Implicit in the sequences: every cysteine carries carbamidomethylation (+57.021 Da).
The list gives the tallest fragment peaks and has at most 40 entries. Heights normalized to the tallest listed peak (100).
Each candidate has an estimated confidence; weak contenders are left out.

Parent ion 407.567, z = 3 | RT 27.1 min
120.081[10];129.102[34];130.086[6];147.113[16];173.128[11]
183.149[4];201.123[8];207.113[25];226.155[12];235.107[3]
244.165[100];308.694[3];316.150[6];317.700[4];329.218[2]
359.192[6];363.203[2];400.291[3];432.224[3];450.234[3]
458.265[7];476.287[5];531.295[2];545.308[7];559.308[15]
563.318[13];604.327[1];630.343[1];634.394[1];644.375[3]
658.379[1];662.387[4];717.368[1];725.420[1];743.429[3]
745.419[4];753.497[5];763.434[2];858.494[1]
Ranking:
* SFKLSVTVDPK (almost certain)
Calculated monoisotopic mass: 1219.6812 Da; Bonds covered: 9 of 10; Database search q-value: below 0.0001; Protein match: Vigilin (HDLBP, Q00341); Residues: 1052-1062; Protein's organism: Homo sapiens; Neutral mass: 1219.679 Da; Order not shown by the fragments: S1-F2
Marked peaks:
| m/z | ion |
|---|---|
| 244.165 | y2 |
| 129.102 | y1-H2O |
| 207.113 | a2 |
| 147.113 | y1 |
| 559.308 | y5 |
| 563.318 | b5 |
| 226.155 | y2-H2O |
| 173.128 | int(LS-CO) |
| 120.081 | imm(F) |
| 201.123 | int(LS) |
| 458.265 | y4 |
| 545.308 | b5-H2O |
| 130.086 | y1-NH3 |
| 359.192 | y3 |
| 316.150 | int(TVD) |
| 476.287 | b4 |
| 662.387 | b6 |
| 235.107 | b2 |
| 644.375 | b6-H2O |
| 329.218 | int(KLS) |
| 763.434 | b7 |
| 363.203 | b3 |
| 858.494 | y8 |
| 658.379 | y6 |
| 634.394 | a6 |

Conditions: Sample organism: Homo sapiens. Cleaved with trypsin. Fragmented by HCD.